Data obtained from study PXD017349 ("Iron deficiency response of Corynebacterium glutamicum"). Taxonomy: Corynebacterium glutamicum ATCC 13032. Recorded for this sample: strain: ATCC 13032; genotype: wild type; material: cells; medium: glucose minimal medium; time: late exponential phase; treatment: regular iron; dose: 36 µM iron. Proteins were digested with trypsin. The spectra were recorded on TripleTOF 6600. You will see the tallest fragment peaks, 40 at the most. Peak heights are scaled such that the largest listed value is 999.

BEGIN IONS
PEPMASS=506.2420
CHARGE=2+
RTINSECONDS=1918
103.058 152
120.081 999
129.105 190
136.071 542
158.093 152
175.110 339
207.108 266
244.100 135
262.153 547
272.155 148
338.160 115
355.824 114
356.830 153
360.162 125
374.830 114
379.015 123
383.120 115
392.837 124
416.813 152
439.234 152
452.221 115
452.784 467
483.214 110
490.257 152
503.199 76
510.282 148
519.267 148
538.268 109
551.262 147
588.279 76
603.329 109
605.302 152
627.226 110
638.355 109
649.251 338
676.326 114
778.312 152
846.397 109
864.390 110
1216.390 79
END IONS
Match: FSTADLDSR
Confidence in the match: almost certain, 98%
Mods: none; Calculated mass: 1010.4669 Da; Mass error: +2.5 ppm; Intensity explained: 28%; Bond coverage: 4 of 8; Measured neutral mass: 1010.469 Da
Ion assignments:
mz,ion
120.081,immonium F
262.153,y2
158.093,y1-NH3
490.257,y4
676.326,y6
864.390,y8
846.397,y8-H2O